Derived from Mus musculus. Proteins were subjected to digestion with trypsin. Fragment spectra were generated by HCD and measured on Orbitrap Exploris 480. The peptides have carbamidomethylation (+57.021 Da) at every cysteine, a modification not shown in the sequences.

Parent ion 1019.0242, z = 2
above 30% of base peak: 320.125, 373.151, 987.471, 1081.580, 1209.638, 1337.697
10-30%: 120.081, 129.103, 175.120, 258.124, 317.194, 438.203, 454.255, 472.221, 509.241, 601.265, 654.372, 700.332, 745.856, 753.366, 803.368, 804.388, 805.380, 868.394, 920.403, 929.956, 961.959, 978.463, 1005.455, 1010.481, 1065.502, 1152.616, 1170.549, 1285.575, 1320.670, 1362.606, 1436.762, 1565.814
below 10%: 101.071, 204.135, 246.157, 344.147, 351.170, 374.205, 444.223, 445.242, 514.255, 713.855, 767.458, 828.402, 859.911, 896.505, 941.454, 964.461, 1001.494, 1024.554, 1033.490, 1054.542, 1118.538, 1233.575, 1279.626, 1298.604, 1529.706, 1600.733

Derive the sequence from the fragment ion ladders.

The precursor's neutral mass is 2036.034 Da, given m/z 1019.0242 and charge 2+.

y ladder (C-terminus first), start = water + proton (19.018):
y1 175.120: +156.102 = R
y2 246.157: +71.037 = A
y3 317.194: +71.037 = A
y4 454.255: +137.061 = H
y6 654.372: +200.117 = a gap, perhaps L/I + S, or T + V
y7 767.458: +113.086 = L/I
y8 896.505: +129.047 = E
y9 1024.554: +128.049 = Q
y10 1081.580: +57.026 = G
y11 1152.616: +71.036 = A
y12 1209.638: +57.022 = G
y13 1337.697: +128.059 = Q
y14 1436.762: +99.065 = V
y15 1565.814: +129.052 = E
What remains between the final y ion and the whole peptide (MH+)? 471.23 = a gap of unknown composition

With a proton (1.007) as the starting point, the b ladder from the N-terminus reads:
b2 258.124: +257.117 = a gap, perhaps A + W, or E + Q
b3 373.151: +115.027 = D
b4 472.221: +99.070 = V
b5 601.265: +129.044 = E
b6 700.332: +99.067 = V

Together the steps give (257.117 Da)DVEVQGAGQEL(200.117 Da)HAAR, with each open stretch written as its mass. Any L could be I.

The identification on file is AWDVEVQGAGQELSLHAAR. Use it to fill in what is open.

257.117 = AW (calculated 257.116)
200.117 = SL (calculated 200.116)
The whole peptide comes to 2036.008 Da, against 2036.034 measured.

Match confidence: highly likely
Fragment annotation: immonium Q (101.071), y1 (175.120), y2 (246.157), b2 (258.124), y3 (317.194), DVE internal (344.147), b3 (373.151), a4 (444.223), y4 (454.255), b4 (472.221), b5 (601.265), y6 (654.372), b6 (700.332), y7 (767.458), b8-NH3 (868.394), y8 (896.505), y9 (1024.554), y10 (1081.580), y11 (1152.616), y12 (1209.638), y13-NH3 (1320.670), y13 (1337.697), y14 (1436.762), y15 (1565.814)